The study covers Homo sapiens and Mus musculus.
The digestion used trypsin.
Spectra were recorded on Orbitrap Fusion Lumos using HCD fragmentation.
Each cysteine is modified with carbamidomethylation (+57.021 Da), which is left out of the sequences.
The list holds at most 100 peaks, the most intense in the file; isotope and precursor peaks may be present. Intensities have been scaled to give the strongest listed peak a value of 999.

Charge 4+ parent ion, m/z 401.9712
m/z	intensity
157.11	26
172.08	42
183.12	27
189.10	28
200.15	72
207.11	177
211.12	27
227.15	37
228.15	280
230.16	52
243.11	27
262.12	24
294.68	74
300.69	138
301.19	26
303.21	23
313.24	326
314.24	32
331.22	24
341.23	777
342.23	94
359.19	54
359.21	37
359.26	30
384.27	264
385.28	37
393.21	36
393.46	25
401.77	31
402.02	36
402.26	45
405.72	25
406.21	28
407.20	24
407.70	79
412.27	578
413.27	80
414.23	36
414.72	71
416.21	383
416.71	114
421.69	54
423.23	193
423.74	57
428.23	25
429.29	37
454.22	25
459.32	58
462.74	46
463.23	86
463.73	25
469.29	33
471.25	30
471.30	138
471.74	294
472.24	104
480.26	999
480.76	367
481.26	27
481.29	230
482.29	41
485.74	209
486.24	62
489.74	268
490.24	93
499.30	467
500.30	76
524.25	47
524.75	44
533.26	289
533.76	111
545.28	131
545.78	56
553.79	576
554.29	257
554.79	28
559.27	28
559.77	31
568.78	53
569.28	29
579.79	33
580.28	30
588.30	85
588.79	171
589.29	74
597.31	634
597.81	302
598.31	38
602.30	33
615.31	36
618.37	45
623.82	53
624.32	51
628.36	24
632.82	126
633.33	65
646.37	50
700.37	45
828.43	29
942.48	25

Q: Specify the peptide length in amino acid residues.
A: Its length is 13 residues.

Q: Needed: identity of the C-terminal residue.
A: Lysine, K.

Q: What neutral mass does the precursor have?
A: The calculation (m/z − 1.00728) × 4 returns 1603.856 Da.

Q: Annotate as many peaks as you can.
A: a2 200.15; b2-NH3 211.12; b2 228.15; y3++ 230.16; internal NQ 243.11; internal FN 262.12; y4++ 294.68; y2 303.21; a3 313.24; a3 M+1 314.24; b3 341.23; b3 M+1 342.23; y5++ 359.21; a4 384.27; a4 M+1 385.28; b4 412.27; b4 M+1 413.27; y6-H2O++ 414.23; y6-NH3++ 414.72; y6++ 423.23; y6++ M+1 423.74; y3 459.32; y7-H2O++ 471.25; a5 471.30; y7-NH3++ 471.74; y7-NH3++ M+1 472.24; y7++ 480.26; y7++ M+1 480.76; y7++ M+2 481.26; b5-H2O 481.29; b5-H2O M+1 482.29; b5 499.30; b5 M+1 500.30; y8-NH3++ 545.28; y8-NH3++ M+1 545.78; y8++ 553.79; y8++ M+1 554.29; y8++ M+2 554.79; y9-H2O++ 588.30; y9-NH3++ 588.79; y9-NH3++ M+1 589.29; y9++ 597.31; y9++ M+1 597.81; y9++ M+2 598.31; a6 618.37; y10-H2O++ 623.82; y10-H2O++ M+1 624.32; b6-H2O 628.36; y10++ 632.82; y10++ M+1 633.33; b6 646.37; y5-NH3 700.37; y6-NH3 828.43; y7-NH3 942.48

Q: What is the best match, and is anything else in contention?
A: RALASFNQEERRK
Reliability: 0.99
Other contenders: -